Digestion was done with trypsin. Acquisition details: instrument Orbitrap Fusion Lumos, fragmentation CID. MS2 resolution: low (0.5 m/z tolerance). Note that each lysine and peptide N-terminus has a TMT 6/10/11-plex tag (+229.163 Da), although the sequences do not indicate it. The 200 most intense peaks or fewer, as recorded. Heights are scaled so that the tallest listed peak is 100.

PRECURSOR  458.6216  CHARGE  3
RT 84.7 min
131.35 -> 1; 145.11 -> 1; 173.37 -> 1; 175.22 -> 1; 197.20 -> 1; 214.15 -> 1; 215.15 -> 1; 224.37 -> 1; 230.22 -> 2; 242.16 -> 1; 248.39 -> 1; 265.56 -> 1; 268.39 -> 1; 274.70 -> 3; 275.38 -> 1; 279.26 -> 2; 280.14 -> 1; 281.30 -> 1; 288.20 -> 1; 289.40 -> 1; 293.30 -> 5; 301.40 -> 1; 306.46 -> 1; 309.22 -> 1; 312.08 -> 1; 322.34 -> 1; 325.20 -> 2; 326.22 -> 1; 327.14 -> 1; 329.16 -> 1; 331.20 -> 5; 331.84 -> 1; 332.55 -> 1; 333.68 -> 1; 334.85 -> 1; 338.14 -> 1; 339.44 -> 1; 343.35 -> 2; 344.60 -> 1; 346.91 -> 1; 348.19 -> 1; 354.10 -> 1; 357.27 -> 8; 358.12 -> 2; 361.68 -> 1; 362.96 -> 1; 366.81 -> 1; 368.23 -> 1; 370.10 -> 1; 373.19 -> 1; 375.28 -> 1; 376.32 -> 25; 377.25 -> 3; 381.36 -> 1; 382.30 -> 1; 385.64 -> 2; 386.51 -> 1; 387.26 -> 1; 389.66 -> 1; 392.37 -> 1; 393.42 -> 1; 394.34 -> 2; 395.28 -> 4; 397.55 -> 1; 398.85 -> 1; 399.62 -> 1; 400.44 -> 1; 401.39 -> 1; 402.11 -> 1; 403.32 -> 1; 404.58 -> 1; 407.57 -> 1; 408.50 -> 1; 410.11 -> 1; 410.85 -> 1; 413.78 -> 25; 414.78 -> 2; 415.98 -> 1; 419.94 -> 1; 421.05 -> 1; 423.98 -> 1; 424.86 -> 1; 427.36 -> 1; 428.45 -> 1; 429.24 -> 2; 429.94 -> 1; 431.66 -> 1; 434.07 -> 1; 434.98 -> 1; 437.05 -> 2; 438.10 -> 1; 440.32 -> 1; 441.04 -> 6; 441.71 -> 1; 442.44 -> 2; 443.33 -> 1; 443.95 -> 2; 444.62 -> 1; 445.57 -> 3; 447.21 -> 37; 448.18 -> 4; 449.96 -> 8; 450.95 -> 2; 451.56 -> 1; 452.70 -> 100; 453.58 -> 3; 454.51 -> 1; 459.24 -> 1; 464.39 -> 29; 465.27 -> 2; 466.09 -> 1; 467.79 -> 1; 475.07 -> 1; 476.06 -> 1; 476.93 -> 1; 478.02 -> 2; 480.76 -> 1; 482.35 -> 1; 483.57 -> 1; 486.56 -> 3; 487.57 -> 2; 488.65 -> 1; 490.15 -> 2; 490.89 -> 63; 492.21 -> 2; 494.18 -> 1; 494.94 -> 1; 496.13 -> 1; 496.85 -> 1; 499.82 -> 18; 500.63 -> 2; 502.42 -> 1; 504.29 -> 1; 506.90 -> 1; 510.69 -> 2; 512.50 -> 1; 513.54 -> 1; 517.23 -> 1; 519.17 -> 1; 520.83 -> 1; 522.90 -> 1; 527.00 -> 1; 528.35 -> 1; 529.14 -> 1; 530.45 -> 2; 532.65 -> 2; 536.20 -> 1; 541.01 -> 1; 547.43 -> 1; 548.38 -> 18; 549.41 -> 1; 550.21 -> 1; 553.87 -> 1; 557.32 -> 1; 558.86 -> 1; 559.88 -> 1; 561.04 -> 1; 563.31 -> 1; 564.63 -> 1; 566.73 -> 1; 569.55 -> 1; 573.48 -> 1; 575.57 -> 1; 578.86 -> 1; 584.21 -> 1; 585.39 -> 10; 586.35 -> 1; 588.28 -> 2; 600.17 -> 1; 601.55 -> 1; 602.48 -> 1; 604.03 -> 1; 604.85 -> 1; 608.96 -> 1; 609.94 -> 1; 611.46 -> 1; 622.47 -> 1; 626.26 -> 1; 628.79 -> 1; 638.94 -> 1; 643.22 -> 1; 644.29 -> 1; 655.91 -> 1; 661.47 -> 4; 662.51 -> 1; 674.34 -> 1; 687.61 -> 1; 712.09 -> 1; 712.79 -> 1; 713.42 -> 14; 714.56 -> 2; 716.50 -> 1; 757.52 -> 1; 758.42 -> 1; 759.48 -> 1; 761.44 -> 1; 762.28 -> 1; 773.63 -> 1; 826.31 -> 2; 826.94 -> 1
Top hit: AQGVQLTAK (confidence 0.99)
Modified residues: only the fixed ones | Mass error: -1.0 ppm | Matched intensity: 71% | Backbone bonds with an ion: 5 of 8 | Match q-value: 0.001
Annotated peaks: y1 = 376.32; y2 = 447.21; y3 = 548.38; y3²⁺ = 274.70; y4 = 661.47; y4²⁺ = 331.20; y5²⁺ = 395.28; b4 = 585.39; b4²⁺ = 293.30; b5 = 713.42; b5²⁺ = 357.27; b6²⁺ = 413.78; b8²⁺ = 499.82; b8-H2O²⁺ = 490.89; b7²⁺ or y7-H2O²⁺ = 464.39; p-H2O³⁺ = 452.70; y1 13C = 377.25; y2 13C = 448.18; y3 13C = 549.41; b4 13C = 586.35; y4 13C = 662.51; b5 13C = 714.56